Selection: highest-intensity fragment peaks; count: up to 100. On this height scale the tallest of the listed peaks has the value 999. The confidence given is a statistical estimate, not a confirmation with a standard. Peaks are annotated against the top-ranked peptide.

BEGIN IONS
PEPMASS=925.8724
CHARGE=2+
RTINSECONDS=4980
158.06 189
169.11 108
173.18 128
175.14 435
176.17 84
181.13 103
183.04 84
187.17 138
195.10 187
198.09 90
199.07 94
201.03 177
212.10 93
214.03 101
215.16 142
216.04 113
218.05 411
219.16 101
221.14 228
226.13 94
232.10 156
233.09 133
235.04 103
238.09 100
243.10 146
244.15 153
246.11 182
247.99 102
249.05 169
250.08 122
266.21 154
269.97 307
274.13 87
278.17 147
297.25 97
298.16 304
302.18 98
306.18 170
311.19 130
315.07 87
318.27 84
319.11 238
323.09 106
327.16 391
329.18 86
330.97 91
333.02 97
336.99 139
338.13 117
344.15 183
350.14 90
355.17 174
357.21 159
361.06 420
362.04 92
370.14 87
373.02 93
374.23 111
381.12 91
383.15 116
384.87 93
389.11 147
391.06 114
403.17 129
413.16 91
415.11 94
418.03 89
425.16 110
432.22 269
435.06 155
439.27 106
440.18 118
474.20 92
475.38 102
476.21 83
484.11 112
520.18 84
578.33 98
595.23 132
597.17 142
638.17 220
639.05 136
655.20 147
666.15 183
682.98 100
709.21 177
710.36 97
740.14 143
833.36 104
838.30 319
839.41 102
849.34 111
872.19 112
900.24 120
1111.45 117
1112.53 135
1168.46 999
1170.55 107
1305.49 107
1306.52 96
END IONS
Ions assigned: 175.14 -> y1+ | 232.10 -> y2+ | 319.11 -> y3+ | 432.22 -> y4+ | 595.23 -> y5+ | 838.30 -> y7+ | 1111.45 -> y9+ | 1168.46 -> y10+ | 1305.49 -> y11+ | 218.05 -> b2+ | 435.06 -> b4+ | 740.14 -> b7+ | 900.24 -> b8+ | 158.06 -> y1-NH3+ | 666.15 -> b6-NH3+ | 350.14 -> a3+ | 655.20 -> a6+ | 839.41 -> y7+ isotope | 1306.52 -> y11+ isotope
Top candidate: C(cam)GC(cam)GQ(-nh3)HGC(cam)IENYLSGR, 0.65 or anything else, 0.35

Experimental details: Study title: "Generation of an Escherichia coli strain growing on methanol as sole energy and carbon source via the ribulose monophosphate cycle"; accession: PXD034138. The sample originates from Escherichia coli. Digest: trypsin. Instrument of acquisition: Orbitrap Fusion Lumos. The fragment scans are low resolution (about ±0.5 m/z).